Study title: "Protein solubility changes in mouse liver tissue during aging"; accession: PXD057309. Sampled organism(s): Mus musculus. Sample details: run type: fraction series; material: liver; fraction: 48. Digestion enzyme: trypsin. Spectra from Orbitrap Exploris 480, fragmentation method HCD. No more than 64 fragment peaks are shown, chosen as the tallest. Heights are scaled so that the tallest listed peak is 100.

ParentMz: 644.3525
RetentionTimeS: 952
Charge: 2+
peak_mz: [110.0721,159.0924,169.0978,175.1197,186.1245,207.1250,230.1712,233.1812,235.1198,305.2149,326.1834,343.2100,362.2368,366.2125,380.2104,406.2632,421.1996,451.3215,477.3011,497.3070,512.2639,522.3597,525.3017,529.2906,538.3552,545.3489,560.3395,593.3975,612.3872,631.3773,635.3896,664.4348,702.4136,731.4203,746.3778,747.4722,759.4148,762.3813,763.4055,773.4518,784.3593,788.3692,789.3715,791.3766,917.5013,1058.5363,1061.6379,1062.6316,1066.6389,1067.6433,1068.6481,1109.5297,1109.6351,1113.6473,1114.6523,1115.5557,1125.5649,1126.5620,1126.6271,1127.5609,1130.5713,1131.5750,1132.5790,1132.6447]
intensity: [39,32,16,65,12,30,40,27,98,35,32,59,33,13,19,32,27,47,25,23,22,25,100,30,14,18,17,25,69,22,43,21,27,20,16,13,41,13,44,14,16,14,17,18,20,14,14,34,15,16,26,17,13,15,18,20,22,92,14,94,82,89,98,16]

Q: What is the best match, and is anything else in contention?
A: (tmtpro)-GYPHWPAR (prob. 99%)

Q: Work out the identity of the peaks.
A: imm. H at 110.07, imm. W at 159.09, y1 at 175.12, tag ion at 305.21, y3-17 at 326.18, y3 at 343.21, b1 at 362.24, b4^2 at 380.21, int PHW at 421.20, a2 at 497.31, y4-17 at 512.26, b2 at 525.30, y4 at 529.29, a4 at 731.42, y6-17 at 746.38, b4 at 759.41, y6 at 763.41

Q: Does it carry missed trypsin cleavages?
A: Zero missed sites.

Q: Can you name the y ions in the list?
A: y1, y3, y4 and y6.